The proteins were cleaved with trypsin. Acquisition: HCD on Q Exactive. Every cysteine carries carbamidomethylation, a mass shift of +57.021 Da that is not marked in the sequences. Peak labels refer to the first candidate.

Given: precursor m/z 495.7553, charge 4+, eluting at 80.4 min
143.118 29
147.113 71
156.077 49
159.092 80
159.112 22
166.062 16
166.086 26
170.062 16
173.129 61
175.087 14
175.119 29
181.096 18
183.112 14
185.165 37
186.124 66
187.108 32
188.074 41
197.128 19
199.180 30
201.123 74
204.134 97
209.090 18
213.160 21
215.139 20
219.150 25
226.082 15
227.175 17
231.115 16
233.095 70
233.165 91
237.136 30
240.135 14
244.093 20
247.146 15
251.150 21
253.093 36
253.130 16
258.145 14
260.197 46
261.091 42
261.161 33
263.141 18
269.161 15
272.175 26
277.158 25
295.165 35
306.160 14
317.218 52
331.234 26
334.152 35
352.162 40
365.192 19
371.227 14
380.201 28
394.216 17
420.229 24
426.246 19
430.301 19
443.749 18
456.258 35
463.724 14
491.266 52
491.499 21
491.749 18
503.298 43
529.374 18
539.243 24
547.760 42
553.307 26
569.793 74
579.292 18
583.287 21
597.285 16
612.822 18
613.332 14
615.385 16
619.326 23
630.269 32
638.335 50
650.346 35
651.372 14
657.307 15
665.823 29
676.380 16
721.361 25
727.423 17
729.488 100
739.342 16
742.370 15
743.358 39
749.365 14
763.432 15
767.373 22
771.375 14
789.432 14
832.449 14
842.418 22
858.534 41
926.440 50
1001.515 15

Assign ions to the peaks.
147.113 y1, 204.134 y2, 317.218 y3, 159.112 y3++, 503.298 y4, 394.216 y6++, 443.749 y7++, 1001.515 y8, 569.793 y9++, 380.201 y9+++, 619.326 y10++, 258.145 b2, 630.269 b5, 743.358 b6, 842.418 b7, 547.760 b9++, 597.285 b10++, 665.823 b11++, 186.124 y2-H2O, 187.108 y2-NH3, 240.135 b2-H2O, 539.243 b9-NH3++, 657.307 b11-NH3++, 491.499 precursor-NH3++++, 352.162 int. VHD, 159.092 W immonium, 491.749 precursor-NH3++++ isotope

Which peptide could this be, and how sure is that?
1) KENEELVHDVHFWIGK (confidence 99%)